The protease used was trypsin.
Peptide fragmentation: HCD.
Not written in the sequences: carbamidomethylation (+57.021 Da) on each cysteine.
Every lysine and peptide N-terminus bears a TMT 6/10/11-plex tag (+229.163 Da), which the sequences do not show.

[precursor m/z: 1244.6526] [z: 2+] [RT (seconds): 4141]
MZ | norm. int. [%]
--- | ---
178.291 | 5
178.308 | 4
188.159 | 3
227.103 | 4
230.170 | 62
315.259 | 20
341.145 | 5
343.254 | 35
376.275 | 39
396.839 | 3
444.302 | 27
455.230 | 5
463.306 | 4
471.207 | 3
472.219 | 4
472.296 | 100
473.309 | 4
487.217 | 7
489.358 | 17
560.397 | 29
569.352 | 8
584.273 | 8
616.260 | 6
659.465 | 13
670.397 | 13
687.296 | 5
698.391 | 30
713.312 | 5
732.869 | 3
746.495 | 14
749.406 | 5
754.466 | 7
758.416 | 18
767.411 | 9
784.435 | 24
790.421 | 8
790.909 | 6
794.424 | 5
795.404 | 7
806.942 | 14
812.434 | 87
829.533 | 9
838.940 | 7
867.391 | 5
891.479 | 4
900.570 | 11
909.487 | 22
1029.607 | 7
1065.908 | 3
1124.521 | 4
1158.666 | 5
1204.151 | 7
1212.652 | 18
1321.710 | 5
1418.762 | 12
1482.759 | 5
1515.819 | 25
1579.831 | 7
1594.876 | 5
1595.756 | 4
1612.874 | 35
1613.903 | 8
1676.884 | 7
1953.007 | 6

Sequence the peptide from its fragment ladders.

For the precursor at m/z 1244.6526 in charge state 2+, the neutral mass is 2487.291 Da.

Starting from water plus a proton (19.018), the y series reads from the C-terminus:
y1 376.275: +357.257 = K(+229.16)
y2 489.358: +113.083 = L/I
y3 560.397: +71.039 = A
y4 659.465: +99.068 = V
y5 746.495: +87.030 = S
y? 1482.759: +736.264 = an open gap
y? 1579.831: +97.072 = P
y? 1676.884: +97.053 = P
Final y -> MH+: 811.41 = an open gap

b ions read from the N-terminal end; the starting point is a proton (1.007):
b1 343.254: +342.247 = L/I with the terminal +229.16
b2 472.296: +129.042 = E
b3 569.352: +97.056 = P
b4 698.391: +129.039 = E
b5 812.434: +114.043 = N
b6 909.487: +97.053 = P

From these steps alone: LEPENPP[736.264]SVALK. L stands for leucine or isoleucine, which have the same mass.

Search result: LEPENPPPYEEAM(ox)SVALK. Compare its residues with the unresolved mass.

Gap 736.264 -> PYEEAM(ox) (736.274)
Whole peptide: calculated 2487.297 Da, measured 2487.291.

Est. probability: 99%
Fragment annotation: {"227.103": "int. EP", "230.170": "cleaved tag", "315.259": "a1", "341.145": "int. PEN", "343.254": "b1", "376.275": "y1", "444.302": "a2", "455.230": "int. PPPY", "472.296": "b2", "487.217": "int. PPYE", "489.358": "y2", "560.397": "y3", "569.352": "b3", "584.273": "int. PPPYE", "616.260": "int. PPYEE", "659.465": "y4", "670.397": "a4", "687.296": "int. PPYEEA", "698.391": "b4", "713.312": "int. PPPYEE", "746.495": "y5", "758.416": "y12-CH4SO²⁺", "784.435": "a5", "790.421": "y12²⁺", "794.424": "b5-H2O", "795.404": "b5-NH3", "806.942": "y13-CH4SO²⁺", "812.434": "b5", "829.533": "y6-CH4SO", "838.940": "y13²⁺", "891.479": "b6-H2O", "900.570": "y7-CH4SO", "909.487": "b6", "1029.607": "y8-CH4SO", "1212.652": "precursor-CH4SO²⁺", "1321.710": "y10-CH4SO", "1418.762": "y11-CH4SO", "1482.759": "y11", "1515.819": "y12-CH4SO", "1579.831": "y12", "1612.874": "y13-CH4SO", "1676.884": "y13", "1953.007": "y16-CH4SO"}